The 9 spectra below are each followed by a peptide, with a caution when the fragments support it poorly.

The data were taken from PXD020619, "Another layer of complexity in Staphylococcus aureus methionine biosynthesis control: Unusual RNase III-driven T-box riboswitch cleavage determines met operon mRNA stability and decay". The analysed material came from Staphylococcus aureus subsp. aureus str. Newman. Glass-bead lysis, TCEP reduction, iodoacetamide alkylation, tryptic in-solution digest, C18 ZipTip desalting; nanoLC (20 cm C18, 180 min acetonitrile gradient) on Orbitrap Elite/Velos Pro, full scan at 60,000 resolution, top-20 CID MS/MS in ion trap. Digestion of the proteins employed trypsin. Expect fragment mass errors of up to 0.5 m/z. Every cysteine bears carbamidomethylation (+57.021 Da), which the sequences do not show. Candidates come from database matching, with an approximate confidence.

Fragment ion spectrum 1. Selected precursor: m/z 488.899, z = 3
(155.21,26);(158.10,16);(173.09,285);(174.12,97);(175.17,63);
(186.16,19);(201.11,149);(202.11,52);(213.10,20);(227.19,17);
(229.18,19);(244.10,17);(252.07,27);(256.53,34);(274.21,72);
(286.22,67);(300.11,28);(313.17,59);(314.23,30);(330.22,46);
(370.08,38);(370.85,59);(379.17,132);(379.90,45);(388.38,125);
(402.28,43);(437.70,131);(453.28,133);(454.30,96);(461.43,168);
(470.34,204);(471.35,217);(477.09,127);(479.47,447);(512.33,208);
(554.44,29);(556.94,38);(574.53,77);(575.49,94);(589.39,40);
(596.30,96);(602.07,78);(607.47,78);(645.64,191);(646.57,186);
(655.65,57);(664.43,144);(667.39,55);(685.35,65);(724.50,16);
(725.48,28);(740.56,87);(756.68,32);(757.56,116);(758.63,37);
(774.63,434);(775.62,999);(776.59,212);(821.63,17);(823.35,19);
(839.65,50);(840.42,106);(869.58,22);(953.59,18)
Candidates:
1) HNTNEEDLSHLR: high
Formula: C59H93N21O23
Labelled peaks: 512.33 = y4; 740.56 = y6 +DL; 370.85 = y6++; 869.58 = y7 +E; 556.94 = y9++ +NE; 664.43 = y11++ +NT; 252.07 = b2 +HN; 596.30 = b5 +TNE; 725.48 = b6 +E; 840.42 = b7 +D; 953.59 = b8 +L; 477.09 = b8++; 589.39 = b10++ +SH

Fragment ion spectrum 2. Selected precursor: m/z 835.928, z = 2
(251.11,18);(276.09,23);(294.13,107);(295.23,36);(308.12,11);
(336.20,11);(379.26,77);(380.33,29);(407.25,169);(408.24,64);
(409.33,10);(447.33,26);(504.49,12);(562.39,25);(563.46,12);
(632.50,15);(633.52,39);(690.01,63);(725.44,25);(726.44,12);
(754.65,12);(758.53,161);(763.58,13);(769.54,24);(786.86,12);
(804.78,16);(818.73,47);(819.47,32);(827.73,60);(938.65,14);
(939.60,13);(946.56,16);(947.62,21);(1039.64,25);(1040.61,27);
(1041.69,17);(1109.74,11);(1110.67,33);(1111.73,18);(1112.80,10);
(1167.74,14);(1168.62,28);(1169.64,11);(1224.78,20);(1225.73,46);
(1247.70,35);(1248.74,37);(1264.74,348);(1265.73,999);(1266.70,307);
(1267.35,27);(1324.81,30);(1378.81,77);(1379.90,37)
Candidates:
1) VGHLPGATNVYDVNSK: high
Formula: C73H115N21O24
Labelled peaks: 447.33 = y4; 562.39 = y5 +D; 725.44 = y6 +Y; 1039.64 = y9 +TNV; 1110.67 = y10 +A; 1264.74 = y12 +PG; 294.13 = b3 +VGH; 407.25 = b4 +L; 946.56 = b10; 1224.78 = b12 +YD; 1247.70 = y12-NH3; 276.09 = b3-H2O; 379.26 = a4; 819.47 = a9; 408.24 = b4 iso1; 563.46 = y5 iso1; 726.44 = y6 iso1; 1111.73 = y10 iso1

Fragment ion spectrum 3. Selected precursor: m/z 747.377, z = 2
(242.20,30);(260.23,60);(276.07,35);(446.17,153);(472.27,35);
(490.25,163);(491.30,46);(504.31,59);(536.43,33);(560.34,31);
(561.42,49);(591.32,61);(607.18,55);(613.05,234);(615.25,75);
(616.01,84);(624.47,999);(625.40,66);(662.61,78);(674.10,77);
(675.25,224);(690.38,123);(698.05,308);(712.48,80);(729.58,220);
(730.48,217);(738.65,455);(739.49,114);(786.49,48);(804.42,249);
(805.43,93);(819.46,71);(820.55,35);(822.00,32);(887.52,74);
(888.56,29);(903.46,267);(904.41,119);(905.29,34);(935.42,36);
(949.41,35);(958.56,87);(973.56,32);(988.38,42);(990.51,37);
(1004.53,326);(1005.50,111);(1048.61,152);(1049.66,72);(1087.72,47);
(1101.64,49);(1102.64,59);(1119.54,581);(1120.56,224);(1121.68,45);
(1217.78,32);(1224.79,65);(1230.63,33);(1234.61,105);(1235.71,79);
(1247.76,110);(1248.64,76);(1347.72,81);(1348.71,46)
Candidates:
1) VFKDTVENDGEIK: high
Formula: C65H104N16O24
Labelled peaks: 260.23 = y2 +IK; 446.17 = y4 +GE; 561.42 = y5 +D; 675.25 = y6 +N; 804.42 = y7 +E; 903.46 = y8 +V; 1004.53 = y9 +T; 1119.54 = y10 +D; 560.34 = y10++; 1247.76 = y11 +K; 624.47 = y11++; 698.05 = y12++ +F; 490.25 = b4; 591.32 = b5 +T; 690.38 = b6 +V; 819.46 = b7 +E; 1048.61 = b9 +ND; 1234.61 = b11 +GE; 1347.72 = b12 +I; 242.20 = y2-H2O; 786.49 = y7-H2O; 1101.64 = y10-H2O; 1230.63 = y11-NH3; 472.27 = b4-H2O; 738.65 = parent-H2O++; 491.30 = b4 iso1; 805.43 = y7 iso1; 820.55 = b7 iso1; 904.41 = y8 iso1; 1005.50 = y9 iso1; 1049.66 = b9 iso1; 1120.56 = y10 iso1; 1235.71 = b11 iso1; 1248.64 = y11 iso1; 1348.71 = b12 iso1

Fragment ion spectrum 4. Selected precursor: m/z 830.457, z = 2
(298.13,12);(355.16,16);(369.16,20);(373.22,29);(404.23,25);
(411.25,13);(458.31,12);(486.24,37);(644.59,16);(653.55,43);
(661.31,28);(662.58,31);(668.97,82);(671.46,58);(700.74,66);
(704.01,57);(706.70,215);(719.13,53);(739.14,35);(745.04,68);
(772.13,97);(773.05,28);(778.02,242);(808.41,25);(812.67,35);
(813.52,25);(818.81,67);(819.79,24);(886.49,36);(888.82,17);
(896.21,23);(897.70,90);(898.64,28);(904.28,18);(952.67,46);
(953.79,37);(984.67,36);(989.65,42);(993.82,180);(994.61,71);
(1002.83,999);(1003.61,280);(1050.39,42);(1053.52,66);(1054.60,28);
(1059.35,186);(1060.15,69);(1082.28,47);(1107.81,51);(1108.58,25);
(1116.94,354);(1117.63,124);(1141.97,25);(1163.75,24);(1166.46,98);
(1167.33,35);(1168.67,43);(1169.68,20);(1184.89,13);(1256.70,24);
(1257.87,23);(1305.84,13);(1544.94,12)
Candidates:
1) AAEILYISQPAVTQR: low
Labelled peaks: 404.23 = y3 +TQR; 671.46 = y6 +PAV; 886.49 = y8 +SQ; 661.31 = b6; 989.65 = b9 +ISQ; 1256.70 = b12 +PAV; 486.24 = y4-NH3; 1257.87 = b12 iso1

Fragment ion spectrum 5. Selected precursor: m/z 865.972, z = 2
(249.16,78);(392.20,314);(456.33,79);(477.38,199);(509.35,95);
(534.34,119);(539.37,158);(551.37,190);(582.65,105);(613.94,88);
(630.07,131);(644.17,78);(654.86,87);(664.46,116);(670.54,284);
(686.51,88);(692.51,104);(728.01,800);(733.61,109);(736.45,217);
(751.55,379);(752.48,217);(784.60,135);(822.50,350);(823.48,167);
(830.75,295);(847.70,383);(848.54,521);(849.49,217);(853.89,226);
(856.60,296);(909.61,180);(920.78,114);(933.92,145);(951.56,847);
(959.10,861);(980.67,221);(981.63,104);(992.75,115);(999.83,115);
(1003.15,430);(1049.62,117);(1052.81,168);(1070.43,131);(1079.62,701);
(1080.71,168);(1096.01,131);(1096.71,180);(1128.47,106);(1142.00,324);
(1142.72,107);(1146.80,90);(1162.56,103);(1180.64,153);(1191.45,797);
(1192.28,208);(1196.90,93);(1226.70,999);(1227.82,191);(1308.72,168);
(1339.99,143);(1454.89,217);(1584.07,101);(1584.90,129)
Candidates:
1) YIDIFKEASIQYLK: high
Formula: C83H127N17O23
Labelled peaks: 551.37 = y4; 664.46 = y5 +I; 751.55 = y6 +S; 822.50 = y7 +A; 951.56 = y8 +E; 1079.62 = y9 +K; 1226.70 = y10 +F; 613.94 = y10++; 670.54 = y11++ +I; 1454.89 = y12 +D; 728.01 = y12++; 784.60 = y13++ +I; 392.20 = b3 +YID; 909.61 = b7; 980.67 = b8 +A; 1180.64 = b10 +SI; 1308.72 = b11 +Q; 654.86 = b11++; 736.45 = b12++ +Y; 1584.90 = b13 +L; 1049.62 = b9-H2O; 1162.56 = b10-H2O; 249.16 = a2; 477.38 = a4; 534.34 = y4-NH3 or b9++; 823.48 = y7 iso1; 981.63 = b8 iso1; 1080.71 = y9 iso1; 1227.82 = y10 iso1

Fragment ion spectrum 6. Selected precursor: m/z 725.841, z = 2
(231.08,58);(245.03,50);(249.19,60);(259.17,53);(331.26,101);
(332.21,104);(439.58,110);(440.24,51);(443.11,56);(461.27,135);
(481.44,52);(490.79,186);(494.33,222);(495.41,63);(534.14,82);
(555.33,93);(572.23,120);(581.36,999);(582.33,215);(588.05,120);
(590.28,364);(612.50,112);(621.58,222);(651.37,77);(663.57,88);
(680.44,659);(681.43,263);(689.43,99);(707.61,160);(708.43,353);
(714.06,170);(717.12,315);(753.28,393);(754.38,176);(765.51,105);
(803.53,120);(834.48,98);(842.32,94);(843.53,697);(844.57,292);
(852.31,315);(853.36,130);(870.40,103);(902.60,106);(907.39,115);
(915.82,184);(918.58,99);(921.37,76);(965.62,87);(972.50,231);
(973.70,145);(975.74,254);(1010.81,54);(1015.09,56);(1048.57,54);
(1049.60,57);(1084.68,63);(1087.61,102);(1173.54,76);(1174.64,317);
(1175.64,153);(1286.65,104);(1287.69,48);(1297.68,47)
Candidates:
1) EFSDEYVSYAIK: high
Formula: C67H95N13O23
Labelled peaks: 331.26 = y3 +AIK; 494.33 = y4 +Y; 581.36 = y5 +S; 680.44 = y6 +V; 843.53 = y7 +Y; 972.50 = y8 +E; 1087.61 = y9 +D; 1174.64 = y10 +S; 588.05 = y10++; 870.40 = b7; 259.17 = b2-H2O; 461.27 = b4-H2O; 590.28 = b5-H2O; 753.28 = b6-H2O; 852.31 = b7-H2O; 1173.54 = b10-H2O; 1286.65 = b11-H2O; 249.19 = a2; 717.12 = parent-H2O++; 495.41 = y4 iso1; 582.33 = y5 iso1; 681.43 = y6 iso1; 754.38 = b6-H2O iso1; 844.57 = y7 iso1; 853.36 = b7-H2O iso1; 973.70 = y8 iso1; 1175.64 = y10 iso1; 1287.69 = b11-H2O iso1

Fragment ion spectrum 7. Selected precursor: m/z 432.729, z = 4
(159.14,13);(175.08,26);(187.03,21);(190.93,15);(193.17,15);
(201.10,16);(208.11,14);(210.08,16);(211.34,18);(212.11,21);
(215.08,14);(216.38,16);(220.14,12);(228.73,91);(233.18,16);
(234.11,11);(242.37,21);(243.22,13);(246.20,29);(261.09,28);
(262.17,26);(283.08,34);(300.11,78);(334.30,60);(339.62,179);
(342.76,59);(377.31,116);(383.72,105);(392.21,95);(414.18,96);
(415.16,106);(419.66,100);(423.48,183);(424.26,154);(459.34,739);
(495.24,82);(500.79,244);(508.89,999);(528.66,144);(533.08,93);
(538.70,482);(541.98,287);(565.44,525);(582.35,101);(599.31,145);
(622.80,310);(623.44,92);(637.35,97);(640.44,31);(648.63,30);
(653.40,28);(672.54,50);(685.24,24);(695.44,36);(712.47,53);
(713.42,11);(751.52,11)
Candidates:
1) NNRVDIVDRDVWAR: high
Formula: C73H118N26O23
Labelled peaks: 175.08 = y1 +R; 246.20 = y2 +A; 459.34 = y7++; 508.89 = y8++ +V; 339.62 = y8+++; 565.44 = y9++ +I; 377.31 = y9+++; 622.80 = y10++ +D; 672.54 = y11++ +V; 538.70 = y13+++ +NR; 300.11 = b5++; 712.47 = b6 +I; 541.98 = b9++ +VDR; 414.18 = y3-H2O; 415.16 = y3-NH3; 212.11 = b2-NH3; 582.35 = b5-NH3; 695.44 = b6-NH3; 599.31 = b5 or b10++; 713.42 = b6 iso1

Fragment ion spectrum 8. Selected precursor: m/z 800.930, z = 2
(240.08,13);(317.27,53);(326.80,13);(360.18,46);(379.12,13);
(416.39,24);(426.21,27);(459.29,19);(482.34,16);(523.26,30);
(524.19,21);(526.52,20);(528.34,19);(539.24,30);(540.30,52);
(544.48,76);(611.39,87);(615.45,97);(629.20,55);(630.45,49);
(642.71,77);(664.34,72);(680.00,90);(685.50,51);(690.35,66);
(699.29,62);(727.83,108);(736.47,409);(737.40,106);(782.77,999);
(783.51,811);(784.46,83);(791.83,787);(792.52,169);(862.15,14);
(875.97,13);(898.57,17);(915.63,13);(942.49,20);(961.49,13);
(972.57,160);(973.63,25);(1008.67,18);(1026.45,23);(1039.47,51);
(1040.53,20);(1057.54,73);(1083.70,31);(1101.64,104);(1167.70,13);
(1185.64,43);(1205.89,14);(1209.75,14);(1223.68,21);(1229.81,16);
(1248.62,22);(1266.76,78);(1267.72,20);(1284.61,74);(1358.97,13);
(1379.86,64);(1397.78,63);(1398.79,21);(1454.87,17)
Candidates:
1) ELEKEGQQDKVIGK: high
Formula: C68H117N19O25
Labelled peaks: 317.27 = y3 +IGK; 416.39 = y4 +V; 544.48 = y5 +K; 972.57 = y9; 1101.64 = y10 +E; 615.45 = y11++ +K; 680.00 = y12++ +E; 736.47 = y13++ +L; 942.49 = b8; 1057.54 = b9 +D; 1185.64 = b10 +K; 1284.61 = b11 +V; 1397.78 = b12 +I; 1083.70 = y10-H2O; 482.34 = b4-H2O; 611.39 = b5-H2O; 1039.47 = b9-H2O; 1266.76 = b11-H2O; 1379.86 = b12-H2O; 727.83 = b13++ or y13-H2O++; 791.83 = parent-H2O++; 973.63 = y9 iso1; 1398.79 = b12 iso1

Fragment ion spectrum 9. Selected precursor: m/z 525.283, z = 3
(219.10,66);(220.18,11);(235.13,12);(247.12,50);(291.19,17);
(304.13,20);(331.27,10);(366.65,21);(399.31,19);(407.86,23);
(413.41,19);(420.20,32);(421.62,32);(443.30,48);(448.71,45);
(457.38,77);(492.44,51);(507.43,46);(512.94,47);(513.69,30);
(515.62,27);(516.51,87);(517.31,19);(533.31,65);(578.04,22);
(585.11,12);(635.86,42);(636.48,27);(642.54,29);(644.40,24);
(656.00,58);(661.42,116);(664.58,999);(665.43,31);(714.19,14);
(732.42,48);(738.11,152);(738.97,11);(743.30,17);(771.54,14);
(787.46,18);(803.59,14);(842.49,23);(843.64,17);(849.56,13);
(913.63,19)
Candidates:
1) VFGPNKQAAQIEGSK: high
Formula: C69H112N20O22
Labelled peaks: 420.20 = y4; 533.31 = y5 +I; 661.42 = y6 +Q; 732.42 = y7 +A; 366.65 = y7++; 635.86 = y12++; 664.58 = y13++ +G; 738.11 = y14++ +F; 247.12 = b2 +VF; 304.13 = b3 +G; 842.49 = b8; 578.04 = b11++ +AQI; 642.54 = b12++ +E; 644.40 = y6-NH3; 219.10 = a2